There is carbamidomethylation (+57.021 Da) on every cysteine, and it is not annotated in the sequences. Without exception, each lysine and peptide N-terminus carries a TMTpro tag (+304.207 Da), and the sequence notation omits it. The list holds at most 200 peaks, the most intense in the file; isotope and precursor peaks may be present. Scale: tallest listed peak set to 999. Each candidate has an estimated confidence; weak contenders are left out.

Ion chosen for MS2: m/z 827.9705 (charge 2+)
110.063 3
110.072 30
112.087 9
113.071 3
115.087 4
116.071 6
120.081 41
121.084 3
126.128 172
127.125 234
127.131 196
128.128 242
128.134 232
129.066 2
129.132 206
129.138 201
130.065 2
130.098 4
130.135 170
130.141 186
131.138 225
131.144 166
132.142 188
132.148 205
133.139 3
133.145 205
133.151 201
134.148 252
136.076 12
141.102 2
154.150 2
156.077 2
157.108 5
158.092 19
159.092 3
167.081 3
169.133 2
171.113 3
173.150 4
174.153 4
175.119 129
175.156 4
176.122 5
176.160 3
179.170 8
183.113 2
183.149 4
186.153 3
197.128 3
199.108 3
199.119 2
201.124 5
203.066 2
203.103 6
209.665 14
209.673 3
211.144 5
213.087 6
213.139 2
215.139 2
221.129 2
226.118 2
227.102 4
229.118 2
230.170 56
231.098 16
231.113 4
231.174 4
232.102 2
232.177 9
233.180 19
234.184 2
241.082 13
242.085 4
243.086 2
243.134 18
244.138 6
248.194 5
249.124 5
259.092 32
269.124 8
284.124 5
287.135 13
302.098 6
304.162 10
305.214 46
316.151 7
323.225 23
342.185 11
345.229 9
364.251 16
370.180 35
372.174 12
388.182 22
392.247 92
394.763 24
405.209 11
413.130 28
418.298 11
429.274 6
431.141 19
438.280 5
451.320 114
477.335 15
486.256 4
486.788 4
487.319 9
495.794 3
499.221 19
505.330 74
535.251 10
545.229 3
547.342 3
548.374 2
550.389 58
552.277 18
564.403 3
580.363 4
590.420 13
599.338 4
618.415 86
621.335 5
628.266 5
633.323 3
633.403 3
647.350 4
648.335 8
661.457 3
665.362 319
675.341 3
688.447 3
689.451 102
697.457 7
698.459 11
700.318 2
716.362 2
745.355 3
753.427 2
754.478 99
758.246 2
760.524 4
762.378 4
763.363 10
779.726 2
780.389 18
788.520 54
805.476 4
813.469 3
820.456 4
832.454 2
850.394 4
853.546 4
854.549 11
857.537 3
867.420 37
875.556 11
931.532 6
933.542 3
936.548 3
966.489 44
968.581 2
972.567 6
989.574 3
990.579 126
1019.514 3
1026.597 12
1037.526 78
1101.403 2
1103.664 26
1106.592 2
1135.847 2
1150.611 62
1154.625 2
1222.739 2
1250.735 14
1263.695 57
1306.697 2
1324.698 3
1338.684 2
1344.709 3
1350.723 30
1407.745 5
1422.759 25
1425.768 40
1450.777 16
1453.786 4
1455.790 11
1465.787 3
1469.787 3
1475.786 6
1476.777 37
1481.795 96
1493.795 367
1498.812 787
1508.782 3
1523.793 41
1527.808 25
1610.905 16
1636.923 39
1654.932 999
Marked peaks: 175.119 y1 +R, 304.162 y2 +E, 405.209 y3 +T, 552.277 y4 +F, 665.362 y5 +L, 780.389 y6 +D, 867.420 y7 +S, 966.489 y8 +V, 1037.526 y9 +A, 1150.611 y10 +L, 1263.695 y11 +L, 392.247 b1 +S, 505.330 b2 +L, 618.415 b3 +L, 689.451 b4 +A, 788.520 b5 +V, 875.556 b6 +S, 990.579 b7 +D, 1103.664 b8 +L, 1250.735 b9 +F, 157.108 y1-H2O, 158.092 y1-NH3, 287.135 y2-NH3, 388.182 y3-NH3, 535.251 y4-NH3, 647.350 y5-H2O, 648.335 y5-NH3, 762.378 y6-H2O, 763.363 y6-NH3, 850.394 y7-NH3, 1019.514 y9-H2O, 487.319 b2-H2O, 857.537 b6-H2O, 972.567 b7-H2O, 364.251 a1, 477.335 a2, 590.420 a3, 661.457 a4, 760.524 a5, 1222.739 a9, 1654.932 prec, 316.151 internal SDL, 112.087 imm R-NH3, 120.081 imm F, 305.214 intact tag, 126.128 reporter, 127.125 reporter, 127.131 reporter, 128.128 reporter, 128.134 reporter, 129.132 reporter, 129.138 reporter, 130.135 reporter, 130.141 reporter, 131.138 reporter, 131.144 reporter, 132.142 reporter, 132.148 reporter, 133.139 reporter, 133.145 reporter, 133.151 reporter, 134.148 reporter, 121.084 imm F 13C, 176.122 y1 13C
Top hit: SLLAVSDLFTER
How sure: 0.99
Formula: C68[13C]7H124N16[15N]2O23; Precursor error: +0.1 ppm; Share of listed intensity explained: 70%; Backbone bonds with an ion: 11 of 11; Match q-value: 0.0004; From protein: Huntingtin (HTT, A0A9F5J5A1); Protein's organism: Python bivittatus; Measured neutral mass: 1653.926 Da; Order not fixed by the main ion series: none

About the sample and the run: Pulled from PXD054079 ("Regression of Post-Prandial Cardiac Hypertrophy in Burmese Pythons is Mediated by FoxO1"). The sample analysed here came from Python bivittatus. Recorded for this sample: material: heart ventricle tissue; mixed: pooled feeding timepoints (TMT multiplex). The sample was digested using trypsin. Note that the instrument was Q Exactive HF-X. The peak lists were processed by MaxQuant, which moves fragments of known charge to their 1+ m/z.